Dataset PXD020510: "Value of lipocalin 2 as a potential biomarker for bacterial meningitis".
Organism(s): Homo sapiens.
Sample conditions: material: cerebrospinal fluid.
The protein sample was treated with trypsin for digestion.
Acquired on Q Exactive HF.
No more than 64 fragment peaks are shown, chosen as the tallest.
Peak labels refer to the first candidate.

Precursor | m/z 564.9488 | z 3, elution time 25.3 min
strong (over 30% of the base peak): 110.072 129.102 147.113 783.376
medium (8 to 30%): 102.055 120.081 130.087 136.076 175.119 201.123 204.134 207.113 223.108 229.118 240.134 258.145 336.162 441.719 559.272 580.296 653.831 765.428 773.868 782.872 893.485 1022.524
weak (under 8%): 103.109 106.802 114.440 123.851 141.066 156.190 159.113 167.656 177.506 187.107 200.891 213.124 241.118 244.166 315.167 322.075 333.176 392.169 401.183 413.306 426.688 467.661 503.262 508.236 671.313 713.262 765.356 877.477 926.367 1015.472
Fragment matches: 129.10 = y1-H2O | 110.07 = imm H | 147.11 = y1 | 783.38 = y12^2 13C | 782.87 = y12^2 | 120.08 = imm F | 130.09 = y1-NH3 | 773.87 = b12^2 | 1022.52 = y8 | 893.49 = y7 | 102.06 = imm E | 653.83 = y10^2 | 229.12 = int(VE) | 580.30 = y9^2 | 258.15 = b2 | 559.27 = precursor-NH3^3 | 240.13 = b2-H2O | 201.12 = int(VE-CO) | 765.43 = y6 | 336.16 = b5^2 | 671.31 = b5 | 765.36 = b12-NH3^2 | 241.12 = b2-NH3 | 392.17 = b6-NH3^2
What it could be: {"KEEFHEQSFRVEK": 0.99}
Modified residues: none
Intensity explained: 70%
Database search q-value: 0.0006
Protein match: Factor VII-activating protease (HABP2, Q14520)
Species: Homo sapiens
Observed mass: 1691.825 Da